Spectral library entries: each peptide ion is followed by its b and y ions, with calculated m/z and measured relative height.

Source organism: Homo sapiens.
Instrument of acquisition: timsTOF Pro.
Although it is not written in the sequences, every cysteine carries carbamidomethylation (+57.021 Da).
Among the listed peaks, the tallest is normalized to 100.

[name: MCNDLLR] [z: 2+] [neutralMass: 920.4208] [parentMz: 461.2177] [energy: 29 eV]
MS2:
292.078 [45.3] "b2"
401.287 [82.7] "y3"
516.314 [59.7] "y4"
630.357 [100.0] "y5"
790.388 [78.4] "y6"
$$$$

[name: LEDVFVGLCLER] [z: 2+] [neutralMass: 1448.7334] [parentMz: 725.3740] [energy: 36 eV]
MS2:
304.162 [68.2] "y2"
358.161 [85.0] "b3"
457.229 [87.6] "b4"
577.276 [60.2] "y4"
604.298 [82.3] "b5"
703.366 [100.0] "b6"
747.382 [75.2] "y6"
846.450 [74.3] "y7"
993.519 [77.0] "y8"
1092.587 [91.2] "y9"
1146.586 [75.2] "b10"
1207.614 [77.9] "y10"
1336.657 [33.6] "y11"
$$$$

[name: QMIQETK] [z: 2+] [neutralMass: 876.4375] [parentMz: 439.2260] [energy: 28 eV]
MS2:
373.190 [81.7] "b3"
377.203 [86.1] "y3"
505.262 [100.0] "y4"
618.346 [59.1] "y5"
749.386 [9.6] "y6"
$$$$

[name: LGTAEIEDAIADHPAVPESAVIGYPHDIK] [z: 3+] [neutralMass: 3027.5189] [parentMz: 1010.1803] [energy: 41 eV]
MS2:
472.240 [77.8] "b5"
585.324 [41.9] "b6"
609.336 [67.5] "y5"
713.372 [94.9] "y13++"
714.367 [70.1] "b7"
772.399 [43.6] "y6"
802.402 [100.0] "b16++"
829.394 [47.0] "b8"
829.420 [80.3] "y7"
846.951 [59.0] "y16++"
900.431 [69.2] "b9"
942.504 [72.7] "y8"
1044.018 [72.7] "b21++"
1065.055 [89.7] "y20++"
1112.610 [82.0] "y10"
1158.087 [85.4] "y22++"
1199.579 [53.9] "b12"
1222.608 [49.6] "y23++"
1279.150 [33.3] "y24++"
1343.672 [46.1] "y25++"
1379.190 [75.2] "y26++"
1433.691 [94.9] "b14"
$$$$

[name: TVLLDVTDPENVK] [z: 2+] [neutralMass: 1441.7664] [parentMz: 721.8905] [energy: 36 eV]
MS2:
542.318 [38.4] "b5"
586.320 [100.0] "y5"
701.346 [71.2] "y6"
802.394 [43.8] "y7"
901.463 [71.2] "y8"
1016.490 [83.5] "y9"
1129.573 [67.8] "y10"
1242.658 [41.8] "y11"
$$$$

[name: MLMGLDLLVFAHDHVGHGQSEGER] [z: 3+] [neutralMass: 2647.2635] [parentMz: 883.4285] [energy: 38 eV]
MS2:
376.172 [50.3] "b3"
433.194 [46.3] "b4"
450.202 [30.3] "y8++"
546.278 [60.6] "b5"
596.776 [78.9] "y11++"
654.290 [22.9] "y12++"
661.305 [77.1] "b6"
705.316 [82.9] "y6"
758.338 [100.0] "y14++"
762.338 [73.7] "y7"
774.389 [17.1] "b7"
831.872 [49.7] "y15++"
875.444 [28.6] "b16++"
881.406 [64.0] "y16++"
887.473 [45.7] "b8"
899.397 [21.7] "y8"
937.948 [58.8] "y17++"
956.418 [45.1] "y9"
994.490 [52.6] "y18++"
1052.004 [40.0] "y19++"
1055.486 [13.1] "y10"
1137.057 [98.9] "y21++"
1192.545 [43.4] "y11"
1202.577 [30.9] "y22++"
1307.572 [6.3] "y12"
$$$$